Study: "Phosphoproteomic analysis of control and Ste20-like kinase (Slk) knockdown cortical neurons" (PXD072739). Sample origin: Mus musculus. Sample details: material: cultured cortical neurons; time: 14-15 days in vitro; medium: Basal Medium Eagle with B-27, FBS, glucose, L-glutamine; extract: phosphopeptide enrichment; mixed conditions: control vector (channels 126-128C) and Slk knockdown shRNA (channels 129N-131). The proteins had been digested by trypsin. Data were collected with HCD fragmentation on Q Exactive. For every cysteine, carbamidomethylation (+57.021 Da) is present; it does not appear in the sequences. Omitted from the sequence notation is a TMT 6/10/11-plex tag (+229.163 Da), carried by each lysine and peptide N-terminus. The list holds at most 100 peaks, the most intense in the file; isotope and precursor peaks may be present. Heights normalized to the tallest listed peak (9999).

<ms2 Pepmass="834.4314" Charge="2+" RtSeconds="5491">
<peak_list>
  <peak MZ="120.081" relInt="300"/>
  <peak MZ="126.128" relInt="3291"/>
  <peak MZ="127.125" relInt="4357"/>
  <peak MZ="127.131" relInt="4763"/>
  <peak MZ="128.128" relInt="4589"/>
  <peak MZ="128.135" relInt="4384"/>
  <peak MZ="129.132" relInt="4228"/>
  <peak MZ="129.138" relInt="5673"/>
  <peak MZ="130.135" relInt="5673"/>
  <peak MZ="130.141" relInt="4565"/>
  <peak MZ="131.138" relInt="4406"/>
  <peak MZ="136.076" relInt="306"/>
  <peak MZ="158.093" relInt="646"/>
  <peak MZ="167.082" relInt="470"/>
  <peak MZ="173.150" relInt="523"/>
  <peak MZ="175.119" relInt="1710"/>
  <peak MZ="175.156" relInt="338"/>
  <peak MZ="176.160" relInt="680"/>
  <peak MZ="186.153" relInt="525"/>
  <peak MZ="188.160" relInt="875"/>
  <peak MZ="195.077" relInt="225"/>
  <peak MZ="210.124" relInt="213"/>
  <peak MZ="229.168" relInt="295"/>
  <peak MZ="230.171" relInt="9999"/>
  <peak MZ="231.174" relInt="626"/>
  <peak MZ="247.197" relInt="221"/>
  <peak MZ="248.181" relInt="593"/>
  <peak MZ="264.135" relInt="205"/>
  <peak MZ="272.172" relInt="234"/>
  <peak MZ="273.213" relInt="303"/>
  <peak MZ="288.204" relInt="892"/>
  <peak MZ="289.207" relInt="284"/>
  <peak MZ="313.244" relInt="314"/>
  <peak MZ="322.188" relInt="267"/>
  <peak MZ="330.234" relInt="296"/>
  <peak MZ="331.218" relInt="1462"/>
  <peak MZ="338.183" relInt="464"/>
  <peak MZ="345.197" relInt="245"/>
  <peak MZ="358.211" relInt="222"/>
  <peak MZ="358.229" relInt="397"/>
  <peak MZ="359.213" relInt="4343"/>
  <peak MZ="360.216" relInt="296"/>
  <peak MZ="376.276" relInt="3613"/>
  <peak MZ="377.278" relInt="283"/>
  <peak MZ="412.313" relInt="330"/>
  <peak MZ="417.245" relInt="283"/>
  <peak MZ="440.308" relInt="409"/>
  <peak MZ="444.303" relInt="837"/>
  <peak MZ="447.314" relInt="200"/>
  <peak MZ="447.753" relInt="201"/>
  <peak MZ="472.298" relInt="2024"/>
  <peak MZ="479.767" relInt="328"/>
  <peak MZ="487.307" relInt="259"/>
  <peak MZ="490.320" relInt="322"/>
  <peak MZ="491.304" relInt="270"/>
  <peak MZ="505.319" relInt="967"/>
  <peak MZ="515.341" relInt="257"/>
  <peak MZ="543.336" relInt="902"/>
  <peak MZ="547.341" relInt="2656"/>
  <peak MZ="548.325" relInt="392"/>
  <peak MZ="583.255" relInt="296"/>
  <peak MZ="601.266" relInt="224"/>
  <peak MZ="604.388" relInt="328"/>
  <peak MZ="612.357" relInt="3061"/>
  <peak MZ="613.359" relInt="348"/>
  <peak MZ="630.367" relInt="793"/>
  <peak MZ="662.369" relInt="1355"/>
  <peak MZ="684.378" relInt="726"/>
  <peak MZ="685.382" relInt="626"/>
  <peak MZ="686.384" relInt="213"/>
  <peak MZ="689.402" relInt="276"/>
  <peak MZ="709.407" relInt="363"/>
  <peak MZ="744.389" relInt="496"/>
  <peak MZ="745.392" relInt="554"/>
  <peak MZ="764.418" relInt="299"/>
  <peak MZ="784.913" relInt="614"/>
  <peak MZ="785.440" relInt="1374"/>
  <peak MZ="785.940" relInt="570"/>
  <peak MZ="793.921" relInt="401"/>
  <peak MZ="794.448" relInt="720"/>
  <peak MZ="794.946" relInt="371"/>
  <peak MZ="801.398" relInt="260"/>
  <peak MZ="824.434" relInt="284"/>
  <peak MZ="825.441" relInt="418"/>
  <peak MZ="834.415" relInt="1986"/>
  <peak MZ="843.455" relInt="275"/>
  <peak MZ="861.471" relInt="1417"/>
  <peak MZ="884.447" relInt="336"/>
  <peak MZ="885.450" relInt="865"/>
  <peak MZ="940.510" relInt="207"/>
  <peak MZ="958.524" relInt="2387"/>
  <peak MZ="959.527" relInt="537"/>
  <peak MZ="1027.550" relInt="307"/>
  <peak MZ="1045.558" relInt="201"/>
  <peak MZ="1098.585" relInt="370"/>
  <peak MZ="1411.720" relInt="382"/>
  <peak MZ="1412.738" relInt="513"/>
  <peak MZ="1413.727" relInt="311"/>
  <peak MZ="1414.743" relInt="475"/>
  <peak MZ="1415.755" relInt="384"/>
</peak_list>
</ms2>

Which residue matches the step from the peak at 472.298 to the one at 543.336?
Taking the difference yields 71.038, in agreement with alanine (A), residue mass 71.037.

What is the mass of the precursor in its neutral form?
M = (m/z − 1.00728) × 2 = 1666.848 Da.

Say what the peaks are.
- 126.128: tag reporter
- 127.125: tag reporter
- 127.131: tag reporter
- 128.128: tag reporter
- 128.135: tag reporter
- 129.132: tag reporter
- 129.138: tag reporter
- 130.135: tag reporter
- 130.141: tag reporter
- 131.138: tag reporter
- 230.171: intact tag
- 231.174: intact tag isotope
- 331.218: a_1
- 359.213: b_1
- 360.216: b_1 isotope
- 376.276: y_1
- 377.278: y_1 isotope
- 444.303: a_2
- 472.298: b_2
- 479.767: y_6++
- 487.307: y_2-H2O
- 505.319: y_2
- 515.341: a_3
- 543.336: b_3
- 583.255: int PPCVE
- 604.388: y_3
- 612.357: b_4-H3PO4
- 613.359: b_4-H3PO4 isotope
- 709.407: b_5-H3PO4
- 764.418: y_4
- 785.440: p-H3PO4++
- 785.940: p-H3PO4++ isotope
- 843.455: y_5-H2O
- 861.471: y_5
- 940.510: y_6-H2O
- 958.524: y_6
- 959.527: y_6 isotope
- 1027.550: y_7-H3PO4
- 1098.585: y_8-H3PO4

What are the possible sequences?
EIAS[Phospho]PPCVEK, probability 0.99

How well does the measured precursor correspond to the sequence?
The calculated m/z is 834.4276, so the error is +4.5 ppm.

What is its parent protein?
Microtubule-associated protein (Map4, A0A0G2JFH2), residues 567 to 576.